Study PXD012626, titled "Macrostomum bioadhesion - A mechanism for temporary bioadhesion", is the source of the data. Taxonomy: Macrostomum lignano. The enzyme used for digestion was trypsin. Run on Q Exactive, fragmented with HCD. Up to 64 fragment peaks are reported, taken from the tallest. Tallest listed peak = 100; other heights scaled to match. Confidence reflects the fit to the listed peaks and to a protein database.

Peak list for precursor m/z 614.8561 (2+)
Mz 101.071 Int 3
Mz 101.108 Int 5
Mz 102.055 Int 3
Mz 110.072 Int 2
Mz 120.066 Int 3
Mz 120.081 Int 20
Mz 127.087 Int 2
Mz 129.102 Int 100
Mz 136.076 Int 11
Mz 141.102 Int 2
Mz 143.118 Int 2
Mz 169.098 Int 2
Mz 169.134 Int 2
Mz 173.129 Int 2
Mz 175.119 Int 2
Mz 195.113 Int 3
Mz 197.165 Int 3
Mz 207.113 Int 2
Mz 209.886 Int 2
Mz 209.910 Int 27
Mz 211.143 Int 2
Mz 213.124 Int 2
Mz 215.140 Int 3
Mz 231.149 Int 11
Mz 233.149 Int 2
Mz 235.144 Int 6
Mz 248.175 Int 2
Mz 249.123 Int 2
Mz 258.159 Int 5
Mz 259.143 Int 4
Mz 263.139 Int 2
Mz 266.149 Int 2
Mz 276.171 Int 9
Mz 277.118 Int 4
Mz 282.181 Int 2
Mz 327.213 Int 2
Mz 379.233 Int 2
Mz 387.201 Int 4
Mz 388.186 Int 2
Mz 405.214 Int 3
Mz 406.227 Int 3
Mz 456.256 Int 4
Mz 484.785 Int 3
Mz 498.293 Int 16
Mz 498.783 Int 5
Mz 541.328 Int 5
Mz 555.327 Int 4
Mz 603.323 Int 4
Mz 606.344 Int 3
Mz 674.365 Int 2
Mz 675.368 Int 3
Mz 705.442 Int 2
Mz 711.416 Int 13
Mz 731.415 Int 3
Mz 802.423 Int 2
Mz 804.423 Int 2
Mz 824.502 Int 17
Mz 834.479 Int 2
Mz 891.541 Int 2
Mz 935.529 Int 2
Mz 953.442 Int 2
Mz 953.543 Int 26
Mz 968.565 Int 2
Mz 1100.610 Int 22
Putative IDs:
  KFELGRPPALT | 99%
PTMs: none | Molecular formula: C57H93N15O15 | Monoisotopic mass: 1227.6976 Da | Mass error: +0.1 ppm | From protein: 40S ribosomal protein S8 (BOX15_Mlig003328g1, A0A267G1U1) | Location: 23-33 | Organism: Macrostomum lignano
Explained peaks: 101.108 a1, 102.055 y1-18, 120.066 y1, 120.081 immonium F, 141.102 internal PA-28, 169.098 internal PA, 195.113 internal PP, 215.140 y2-18, 233.149 y2, 248.175 a2, 249.123 internal FE-28, 258.159 b2-18, 259.143 b2-17, 266.149 internal PPA, 276.171 b2, 277.118 internal FE, 282.181 internal PAL, 327.213 internal LGR, 379.233 internal PPAL, 387.201 b3-18, 388.186 b3-17, 405.214 b3, 406.227 b7-17^2, 456.256 internal ELGR, 498.293 y5, 498.783 b9^2, 555.327 b10^2, 606.344 precursor-17^2, 711.416 y7, 731.415 b6, 824.502 y8, 935.529 y9-18, 953.543 y9, 1100.610 y10